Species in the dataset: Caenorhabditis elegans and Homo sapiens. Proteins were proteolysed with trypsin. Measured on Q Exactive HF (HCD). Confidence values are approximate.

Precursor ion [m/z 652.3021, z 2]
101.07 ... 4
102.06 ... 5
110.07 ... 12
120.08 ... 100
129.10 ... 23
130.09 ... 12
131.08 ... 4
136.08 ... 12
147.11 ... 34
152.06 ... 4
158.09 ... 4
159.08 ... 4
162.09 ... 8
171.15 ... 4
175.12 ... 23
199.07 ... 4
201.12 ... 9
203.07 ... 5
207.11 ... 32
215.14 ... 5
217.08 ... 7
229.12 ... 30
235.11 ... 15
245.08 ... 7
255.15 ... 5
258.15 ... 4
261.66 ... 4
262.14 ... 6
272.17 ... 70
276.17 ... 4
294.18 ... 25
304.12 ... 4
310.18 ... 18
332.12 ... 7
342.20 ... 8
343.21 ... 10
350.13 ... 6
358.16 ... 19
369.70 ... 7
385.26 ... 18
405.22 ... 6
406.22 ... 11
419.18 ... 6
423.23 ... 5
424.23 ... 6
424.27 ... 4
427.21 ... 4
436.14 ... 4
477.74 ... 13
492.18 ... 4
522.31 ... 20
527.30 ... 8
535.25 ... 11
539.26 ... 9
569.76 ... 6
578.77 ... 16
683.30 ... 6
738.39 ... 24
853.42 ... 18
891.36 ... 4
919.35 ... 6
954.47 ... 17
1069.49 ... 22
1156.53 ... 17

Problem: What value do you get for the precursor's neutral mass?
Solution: 1302.590 Da, found by subtracting 1.00728 from the m/z and multiplying the difference by 2.

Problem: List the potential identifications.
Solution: FSDTDSEHIPR
Chance of being right: 0.99

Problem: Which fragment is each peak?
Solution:
  102.06 imm(E)
  110.07 imm(H)
  120.08 imm(F)
  158.09 y1-17
  175.12 y1
  203.07 int(SD)
  207.11 a2
  235.11 b2
  255.15 y2-17
  272.17 y2
  304.12 int(SDT)
  332.12 b3-18
  350.13 b3
  369.70 y6^2
  385.26 y3
  427.21 y7^2
  477.74 y8^2
  522.31 y4
  535.25 y9^2
  569.76 y10-18^2
  578.77 y10^2
  738.39 y6
  853.42 y7
  919.35 b8
  954.47 y8
  1069.49 y9
  1156.53 y10

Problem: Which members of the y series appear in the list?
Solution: y1, y2, y3, y4, y6, y7, y8, y9 and y10.